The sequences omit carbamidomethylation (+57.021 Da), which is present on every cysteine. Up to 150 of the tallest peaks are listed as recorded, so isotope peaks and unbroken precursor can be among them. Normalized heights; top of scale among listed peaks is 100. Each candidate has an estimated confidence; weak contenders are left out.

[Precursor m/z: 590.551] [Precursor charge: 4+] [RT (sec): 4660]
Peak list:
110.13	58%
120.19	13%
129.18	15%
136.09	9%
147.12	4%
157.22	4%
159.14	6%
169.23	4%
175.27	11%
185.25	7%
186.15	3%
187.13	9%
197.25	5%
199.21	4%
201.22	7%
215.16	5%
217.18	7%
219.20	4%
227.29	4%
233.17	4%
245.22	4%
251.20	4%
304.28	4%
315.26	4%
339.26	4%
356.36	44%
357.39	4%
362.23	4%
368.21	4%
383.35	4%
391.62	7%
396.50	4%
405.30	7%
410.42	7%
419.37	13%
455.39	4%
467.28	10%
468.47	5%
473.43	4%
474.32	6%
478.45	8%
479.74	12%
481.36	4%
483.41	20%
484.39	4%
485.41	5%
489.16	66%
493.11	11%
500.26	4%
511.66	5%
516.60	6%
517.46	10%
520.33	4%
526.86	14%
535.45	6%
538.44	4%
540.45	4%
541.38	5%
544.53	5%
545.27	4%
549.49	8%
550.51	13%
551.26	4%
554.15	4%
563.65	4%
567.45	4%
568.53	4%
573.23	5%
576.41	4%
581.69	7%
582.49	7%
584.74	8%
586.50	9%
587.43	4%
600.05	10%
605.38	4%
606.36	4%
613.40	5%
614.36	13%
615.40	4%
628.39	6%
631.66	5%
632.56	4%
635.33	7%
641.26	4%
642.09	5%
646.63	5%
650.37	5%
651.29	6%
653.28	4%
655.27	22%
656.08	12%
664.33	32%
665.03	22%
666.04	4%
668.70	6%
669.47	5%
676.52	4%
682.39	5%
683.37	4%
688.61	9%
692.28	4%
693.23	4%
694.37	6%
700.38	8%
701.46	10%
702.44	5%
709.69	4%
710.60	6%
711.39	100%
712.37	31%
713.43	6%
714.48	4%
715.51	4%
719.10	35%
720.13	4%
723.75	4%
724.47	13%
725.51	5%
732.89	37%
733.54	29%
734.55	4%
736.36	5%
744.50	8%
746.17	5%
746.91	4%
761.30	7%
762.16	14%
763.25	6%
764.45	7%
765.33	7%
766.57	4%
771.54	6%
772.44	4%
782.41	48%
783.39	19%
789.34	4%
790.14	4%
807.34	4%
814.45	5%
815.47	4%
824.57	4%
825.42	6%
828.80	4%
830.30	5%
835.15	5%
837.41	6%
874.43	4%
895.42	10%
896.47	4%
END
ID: KGEQGISHFITEHIAPFYER (very strong)
Modified residues: none
Molecular formula: C108H159N29O31
Monoisotopic mass: 2358.1757 Da
Intensity explained: 47%
Precursor neutral mass: 2358.175 Da
Ions assigned:
| m/z | ion |
|---|---|
| 110.13 | imm H |
| 120.19 | imm F |
| 136.09 | imm Y |
| 175.27 | y(1) |
| 304.28 | y(2) |
| 315.26 | b(3) |
| 356.36 | y(5) 2+ |
| 419.37 | b(8) 2+ |
| 467.28 | y(3) |
| 489.16 | b(13) 3+ |
| 493.11 | b(9) 2+ |
| 500.26 | b(5) |
| 526.86 | b(14) 3+ |
| 549.49 | b(10) 2+ |
| 550.51 | b(15) 3+ |
| 600.05 | b(11) 2+ |
| 613.40 | b(6) |
| 614.36 | y(4) |
| 615.40 | y(4) M+1 |
| 664.33 | b(12) 2+ |
| 688.61 | y(11) 2+ |
| 700.38 | b(7) |
| 711.39 | y(5) |
| 712.37 | y(5) M+1 |
| 732.89 | b(13) 2+ |
| 744.50 | y(19) 3+ |
| 762.16 | y(12) 2+ |
| 782.41 | y(6) |
| 783.39 | y(6) M+1 |
| 837.41 | b(8) |
| 895.42 | y(7) |
| 896.47 | y(7) M+1 |

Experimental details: Peptides were produced with trypsin as the protease. Analysis was carried out on Orbitrap Fusion Lumos. Expect fragment mass errors of up to 0.5 m/z.